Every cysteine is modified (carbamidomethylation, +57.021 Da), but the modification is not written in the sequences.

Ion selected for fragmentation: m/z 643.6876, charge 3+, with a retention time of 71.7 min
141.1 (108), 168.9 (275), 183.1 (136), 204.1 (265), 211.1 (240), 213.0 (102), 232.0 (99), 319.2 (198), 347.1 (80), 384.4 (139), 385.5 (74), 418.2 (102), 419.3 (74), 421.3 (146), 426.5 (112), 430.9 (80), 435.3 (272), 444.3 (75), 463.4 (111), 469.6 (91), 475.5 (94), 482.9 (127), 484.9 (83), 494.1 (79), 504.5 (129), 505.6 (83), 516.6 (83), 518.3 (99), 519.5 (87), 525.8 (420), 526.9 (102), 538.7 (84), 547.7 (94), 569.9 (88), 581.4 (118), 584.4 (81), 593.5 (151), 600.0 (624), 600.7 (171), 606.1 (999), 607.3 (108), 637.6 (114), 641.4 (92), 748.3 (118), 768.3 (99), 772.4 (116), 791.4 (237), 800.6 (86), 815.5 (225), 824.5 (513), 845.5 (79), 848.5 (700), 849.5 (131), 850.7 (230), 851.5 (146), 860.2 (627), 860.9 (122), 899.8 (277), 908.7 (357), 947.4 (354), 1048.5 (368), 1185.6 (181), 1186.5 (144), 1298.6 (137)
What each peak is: 204.1: y2, 319.2: y3, 418.2: y4, 581.4: y5, 791.4: y7, 848.5: y8, 947.4: y9, 1048.5: y10, 1185.6: y11, 593.5: y11 2+, 1298.6: y12, 824.5: y15 2+, 860.2: y16 2+, 908.7: y17 2+, 606.1: y17 3+, 211.1: b2, 569.9: b11 2+, 584.4: y11-H2O 2+, 815.5: y15-H2O 2+, 482.9: b9-H2O 2+, 183.1: a2, 849.5: y8 iso1, 1186.5: y11 iso1
ID: LPASYVIHTVGPIYVDGK
ID confidence: high
Modified residues: none
Share of listed intensity explained: 53%
Cleavages seen: 13 of 17
Precursor neutral mass: 1928.041 Da
Order taken from the database: S4-V6, P12-I13, G17-K18

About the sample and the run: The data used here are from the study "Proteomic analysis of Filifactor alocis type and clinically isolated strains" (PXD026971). The sample comes from Filifactor alocis. Sample conditions: material: cells; medium: fastidious anaerobe agar; time: 3 days; extract: tryptic digest (PreOmics iST). Enzymatic digestion was performed using trypsin. The instrument in this experiment was Orbitrap Fusion; ions were fragmented by HCD. Fragment masses are of low resolution, good to about 0.5 m/z.